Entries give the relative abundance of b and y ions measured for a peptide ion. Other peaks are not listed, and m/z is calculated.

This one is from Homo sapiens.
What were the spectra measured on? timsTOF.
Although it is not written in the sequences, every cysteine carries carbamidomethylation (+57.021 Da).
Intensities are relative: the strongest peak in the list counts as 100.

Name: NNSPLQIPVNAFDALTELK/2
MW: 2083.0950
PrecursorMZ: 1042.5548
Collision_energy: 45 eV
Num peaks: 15
316.125 76 b3+
490.287 100 y4+
526.262 44 b5+
603.371 37 y5+
654.321 66 b6+
674.408 36 y6+
767.405 86 b7+
789.435 59 y7+
936.504 37 y8+
963.526 28 b9+
1007.541 46 y9+
1077.569 36 b10+
1121.584 35 y10+
1317.705 80 y12+
1430.789 34 y13+

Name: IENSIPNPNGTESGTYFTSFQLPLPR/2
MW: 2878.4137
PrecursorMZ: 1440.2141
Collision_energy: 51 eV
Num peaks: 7
243.134 90 b2+
444.209 50 b4+
482.309 73 y4+
557.293 46 b5+
595.393 88 y5+
768.389 100 b7+
1058.599 81 y9+

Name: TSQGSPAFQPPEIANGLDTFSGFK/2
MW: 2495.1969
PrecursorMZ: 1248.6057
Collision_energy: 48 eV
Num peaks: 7
686.351 68 y6+
776.357 43 b8+
801.378 100 y7+
904.416 80 b9+
971.483 38 y9+
1525.728 41 b15+
1592.796 59 y15+

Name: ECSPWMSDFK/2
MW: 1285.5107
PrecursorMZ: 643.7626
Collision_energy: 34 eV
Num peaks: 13
290.081 18 b2+
294.181 46 y2+
377.113 37 b3+
409.208 42 y3+
496.240 71 y4+
627.281 68 y5+
660.245 11 b5+
791.285 20 b6+
813.360 36 y6+
878.317 17 b7+
910.413 100 y7+
997.445 28 y8+
1157.475 10 y9+

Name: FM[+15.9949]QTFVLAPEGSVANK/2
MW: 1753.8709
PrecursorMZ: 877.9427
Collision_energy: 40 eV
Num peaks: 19
261.156 33 y2+
423.170 47 b3+
431.261 32 y4+
524.217 38 b4+
575.315 54 y6+
671.286 40 b5+
770.354 29 b6+
801.410 80 y8+
872.447 45 y9+
883.438 50 b7+
954.475 32 b8+
985.531 100 y10+
1084.600 31 y11+
1180.571 32 b10+
1231.668 55 y12+
1324.624 33 b12+
1332.716 22 y13+
1423.693 30 b13+
1460.774 25 y14+